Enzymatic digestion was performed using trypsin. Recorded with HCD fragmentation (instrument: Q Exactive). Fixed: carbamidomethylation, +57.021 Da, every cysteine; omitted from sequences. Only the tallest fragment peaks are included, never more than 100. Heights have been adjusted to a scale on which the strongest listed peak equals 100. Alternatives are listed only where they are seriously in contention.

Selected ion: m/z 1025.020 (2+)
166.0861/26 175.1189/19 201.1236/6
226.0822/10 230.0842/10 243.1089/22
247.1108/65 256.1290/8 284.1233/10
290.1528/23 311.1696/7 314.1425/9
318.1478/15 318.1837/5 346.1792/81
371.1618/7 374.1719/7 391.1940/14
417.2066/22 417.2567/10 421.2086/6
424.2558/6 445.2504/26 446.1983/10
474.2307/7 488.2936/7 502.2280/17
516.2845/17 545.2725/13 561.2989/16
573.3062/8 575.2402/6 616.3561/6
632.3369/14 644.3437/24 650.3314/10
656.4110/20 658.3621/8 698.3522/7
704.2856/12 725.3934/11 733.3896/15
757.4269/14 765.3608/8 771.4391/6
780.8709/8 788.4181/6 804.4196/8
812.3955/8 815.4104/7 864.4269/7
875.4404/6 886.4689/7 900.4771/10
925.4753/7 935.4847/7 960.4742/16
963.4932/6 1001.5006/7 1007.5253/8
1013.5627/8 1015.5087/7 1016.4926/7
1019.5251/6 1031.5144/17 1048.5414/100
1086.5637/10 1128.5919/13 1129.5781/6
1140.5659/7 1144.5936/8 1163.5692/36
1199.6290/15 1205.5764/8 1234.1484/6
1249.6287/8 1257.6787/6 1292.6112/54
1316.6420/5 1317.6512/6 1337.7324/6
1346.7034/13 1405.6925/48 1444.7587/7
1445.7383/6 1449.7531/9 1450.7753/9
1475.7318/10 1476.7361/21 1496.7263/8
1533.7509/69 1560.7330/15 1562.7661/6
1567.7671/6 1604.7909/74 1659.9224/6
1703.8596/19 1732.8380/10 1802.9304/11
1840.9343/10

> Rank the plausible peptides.
VM(+15.99)VVAGALEDPFATAGLSER (almost certain)

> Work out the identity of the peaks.
1048.54 = y10, 346.18 = b3, 1604.79 = y16, 1533.75 = y15, 247.11 = b2, 1292.61 = y12, 1405.69 = y13, 1163.57 = y11, 445.25 = b4, 644.34 = b7, 1476.74 = y14, 1703.86 = y17, 175.12 = y1, 1031.51 = y10-NH3, 516.28 = b5, 561.30 = y5, 733.39 = y7, 632.34 = y6, 757.43 = b8, 391.19 = y3, 545.27 = internal-PFATAG, 1802.93 = y18, 804.42 = y8, 573.31 = b6, 886.47 = b9, 1001.50 = b10, 488.29 = a5, 201.12 = internal-LS, 318.18 = a3

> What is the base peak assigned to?
That peak, m/z 1048.5414, is y10: the last 10 residues (PFATAGLSER), charge 1+.

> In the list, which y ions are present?
y1, y3, y5, y6, y7, y8, y10, y11, y12, y13, y14, y15, y16, y17 and y18.

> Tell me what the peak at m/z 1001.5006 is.
m/z 1001.5006 corresponds to b10, i.e. the first 10 residues (VMVVAGALED), charge 1+.